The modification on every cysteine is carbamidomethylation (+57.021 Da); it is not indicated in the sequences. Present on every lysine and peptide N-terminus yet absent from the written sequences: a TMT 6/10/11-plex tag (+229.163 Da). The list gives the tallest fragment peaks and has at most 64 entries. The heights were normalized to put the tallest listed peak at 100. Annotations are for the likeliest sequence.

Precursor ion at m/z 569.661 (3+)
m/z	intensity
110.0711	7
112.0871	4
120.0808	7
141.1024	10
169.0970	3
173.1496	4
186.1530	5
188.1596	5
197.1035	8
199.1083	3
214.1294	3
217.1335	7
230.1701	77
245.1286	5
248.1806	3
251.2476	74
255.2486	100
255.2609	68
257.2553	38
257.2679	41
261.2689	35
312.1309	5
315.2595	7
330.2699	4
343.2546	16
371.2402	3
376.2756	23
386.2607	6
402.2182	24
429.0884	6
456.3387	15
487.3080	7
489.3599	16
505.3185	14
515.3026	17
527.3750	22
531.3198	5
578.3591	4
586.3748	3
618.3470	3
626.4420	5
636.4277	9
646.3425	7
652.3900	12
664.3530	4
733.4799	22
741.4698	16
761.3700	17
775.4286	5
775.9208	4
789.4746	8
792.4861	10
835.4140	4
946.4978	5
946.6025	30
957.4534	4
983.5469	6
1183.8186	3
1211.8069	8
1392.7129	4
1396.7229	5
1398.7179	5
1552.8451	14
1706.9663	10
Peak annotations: y1 +K (376.2756), y2 +L (489.3599), y3 +F (636.4277), y4 +P (733.4799), y6 +GR (946.6025), y7++ +N[Deamidated] (531.3198), b2 +GD (402.2182), b3 +L (515.3026), b4 +M (646.3425), b5 +N[Deamidated] (761.3700), a3 (487.3080), a4 (618.3470), precursor (1706.9663), imm. R-NH3 (112.0871), imm. F (120.0808), whole tag (230.1701)
Assignment: GDLMN[Deamidated]GRPFLK
ID confidence: 99%
Modifications: deamidation on N5
Elemental formula: C71[13C]8H129N17[15N]2O20S
Neutral mass: 1705.961 Da

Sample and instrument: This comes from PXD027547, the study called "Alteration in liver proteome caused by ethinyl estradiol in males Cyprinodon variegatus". Source species: Cyprinodon variegatus. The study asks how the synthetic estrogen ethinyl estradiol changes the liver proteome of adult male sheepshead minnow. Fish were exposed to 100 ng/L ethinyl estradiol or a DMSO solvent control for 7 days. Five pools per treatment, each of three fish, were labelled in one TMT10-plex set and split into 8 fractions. Sample conditions: run type: fraction series; material: liver; sex: male; TMT mix: 5 ethinyl estradiol 100 ng/L pools and 5 solvent control (DMSO) pools; time: 7 days exposure. Proteolysis was carried out with trypsin. Note that the instrument was LTQ Orbitrap Elite.